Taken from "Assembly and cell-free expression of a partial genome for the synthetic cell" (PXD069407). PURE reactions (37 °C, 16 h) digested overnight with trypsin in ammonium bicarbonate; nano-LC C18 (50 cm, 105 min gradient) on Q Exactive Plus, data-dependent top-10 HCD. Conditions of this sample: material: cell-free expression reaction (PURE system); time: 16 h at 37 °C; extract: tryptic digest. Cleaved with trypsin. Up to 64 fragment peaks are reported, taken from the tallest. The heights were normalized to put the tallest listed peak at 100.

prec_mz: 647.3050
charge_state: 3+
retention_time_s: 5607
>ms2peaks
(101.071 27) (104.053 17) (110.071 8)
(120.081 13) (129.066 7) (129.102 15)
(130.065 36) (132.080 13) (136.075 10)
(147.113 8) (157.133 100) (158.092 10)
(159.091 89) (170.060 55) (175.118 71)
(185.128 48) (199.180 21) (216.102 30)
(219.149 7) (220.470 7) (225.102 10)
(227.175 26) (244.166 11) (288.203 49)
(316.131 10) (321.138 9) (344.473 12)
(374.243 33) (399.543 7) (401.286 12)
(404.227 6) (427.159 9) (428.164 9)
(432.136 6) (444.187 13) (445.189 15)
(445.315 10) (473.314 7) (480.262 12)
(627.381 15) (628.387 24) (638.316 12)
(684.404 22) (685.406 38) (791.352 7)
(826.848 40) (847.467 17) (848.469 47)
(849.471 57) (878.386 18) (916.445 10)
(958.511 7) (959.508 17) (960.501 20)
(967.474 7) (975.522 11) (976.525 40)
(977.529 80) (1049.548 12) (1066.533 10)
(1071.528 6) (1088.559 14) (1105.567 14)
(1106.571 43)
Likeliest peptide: AIMASDLGLNPNSAGSDIR, carrying a potassium ion in place of a proton (+37.956 Da) at an undetermined site
Conf.: 0.35
Neutral mass: 1938.893 Da
Peaks accounted for: immonium M = 104.053 | a2 = 157.133 | y1-NH3 = 158.092 | y1 = 175.118 | b2 = 185.128 | y2 = 288.203 | y17++ = 878.386 | y9 = 916.445